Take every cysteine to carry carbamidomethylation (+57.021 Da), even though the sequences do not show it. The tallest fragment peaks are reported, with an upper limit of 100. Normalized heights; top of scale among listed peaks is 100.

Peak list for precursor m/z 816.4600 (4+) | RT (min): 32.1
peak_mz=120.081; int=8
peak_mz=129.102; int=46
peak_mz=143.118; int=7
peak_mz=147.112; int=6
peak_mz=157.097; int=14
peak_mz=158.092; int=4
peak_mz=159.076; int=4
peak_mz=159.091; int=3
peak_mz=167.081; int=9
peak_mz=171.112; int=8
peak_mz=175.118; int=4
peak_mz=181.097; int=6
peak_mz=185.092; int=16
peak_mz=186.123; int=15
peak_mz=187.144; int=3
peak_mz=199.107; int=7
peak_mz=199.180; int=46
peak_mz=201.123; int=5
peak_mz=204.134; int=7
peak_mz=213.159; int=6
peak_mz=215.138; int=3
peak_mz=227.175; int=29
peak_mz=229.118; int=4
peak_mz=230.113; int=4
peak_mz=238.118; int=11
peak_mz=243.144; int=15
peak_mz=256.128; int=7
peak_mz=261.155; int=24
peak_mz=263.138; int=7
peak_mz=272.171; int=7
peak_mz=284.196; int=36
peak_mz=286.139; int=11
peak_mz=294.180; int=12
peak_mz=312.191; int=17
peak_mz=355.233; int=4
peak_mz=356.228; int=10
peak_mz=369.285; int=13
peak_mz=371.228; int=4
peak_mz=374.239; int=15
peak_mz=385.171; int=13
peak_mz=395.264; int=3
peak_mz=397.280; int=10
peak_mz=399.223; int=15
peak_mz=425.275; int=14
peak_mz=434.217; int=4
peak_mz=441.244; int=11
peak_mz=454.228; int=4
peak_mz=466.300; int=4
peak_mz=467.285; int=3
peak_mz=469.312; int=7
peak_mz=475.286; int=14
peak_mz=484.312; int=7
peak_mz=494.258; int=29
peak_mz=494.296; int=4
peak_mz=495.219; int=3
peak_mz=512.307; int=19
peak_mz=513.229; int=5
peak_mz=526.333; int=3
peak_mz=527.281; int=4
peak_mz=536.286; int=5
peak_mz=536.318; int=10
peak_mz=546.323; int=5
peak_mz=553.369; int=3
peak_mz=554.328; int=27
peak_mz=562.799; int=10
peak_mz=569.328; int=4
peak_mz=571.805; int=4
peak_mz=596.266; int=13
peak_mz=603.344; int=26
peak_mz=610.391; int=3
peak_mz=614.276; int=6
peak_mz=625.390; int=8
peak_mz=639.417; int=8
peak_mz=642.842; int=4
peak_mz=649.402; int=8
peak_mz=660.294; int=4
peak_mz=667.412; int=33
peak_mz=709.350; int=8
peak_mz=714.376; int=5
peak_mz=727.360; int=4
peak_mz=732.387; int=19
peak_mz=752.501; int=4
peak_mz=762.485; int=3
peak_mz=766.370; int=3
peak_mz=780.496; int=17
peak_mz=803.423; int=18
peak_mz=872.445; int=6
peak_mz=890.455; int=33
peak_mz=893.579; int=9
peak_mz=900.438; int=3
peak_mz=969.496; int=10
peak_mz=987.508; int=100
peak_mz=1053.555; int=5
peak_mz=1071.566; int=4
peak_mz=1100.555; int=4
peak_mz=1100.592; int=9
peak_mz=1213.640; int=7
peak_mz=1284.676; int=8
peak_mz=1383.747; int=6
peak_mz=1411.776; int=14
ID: IIGIDLGTSNSAAAVLIGGKPTIIPSAEGATIGGK [99%]
Modifications: none
Elemental formula: C144H248N38O47
Matched intensity: 75%
Protein: Chaperone protein DnaK (hsp70, Q1Q6N6)
Residues: 4-38
Taxon: Kuenenia stuttgartiensis
Peak annotations: y1-H2O (129.102), int. IG-CO (143.118), y1 (147.112), int. PS-CO (157.097), int. GT (159.076), int. PS-H2O (167.081), int. IG (171.112), int. PT-H2O (181.097), int. PS (185.092), y2-H2O (186.123), int. TI-CO (187.144), int. PT (199.107), a2 (199.180), int. ID-CO (201.123), y2 (204.134), int. VL (213.159), int. TI (215.138), b2 (227.175), int. ID (229.118), int. SAA (230.113), int. PSA-H2O (238.118), y3-H2O (243.144), int. PSA (256.128), y3 (261.155), b3 (284.196), int. GID (286.139), int. PTI-H2O (294.180), int. PTI (312.191), int. AAVL (355.233), y4-H2O (356.228), a4 (369.285), y4 (374.239), int. PSAE (385.171), b4 (397.280), int. IGID (399.223), int. PTII (425.275), y5 (475.286), a5 (484.312), y11++ (494.258), b5-H2O (494.296), b5 (512.307), int. PSAEGA (513.229), y6 (546.323), y7 (603.344), b6 (625.390), y8-H2O (714.376), y8 (732.387), y9 (803.423), y10-H2O (872.445), y10 (890.455), y11-H2O (969.496), y11 (987.508), b11-H2O (1053.555), b11 (1071.566), y12 (1100.592), b13 (1213.640), b14 (1284.676), b15 (1383.747), y15 (1411.776)

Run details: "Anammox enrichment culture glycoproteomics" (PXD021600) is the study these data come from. Organisms in this study: Candidatus Kuenenia stuttgartensis and Candidatus Brocadia sapporoensis. Conditions of this sample: material: enrichment culture biomass. The protease used was trypsin. Instrument and fragmentation method: Q Exactive, HCD.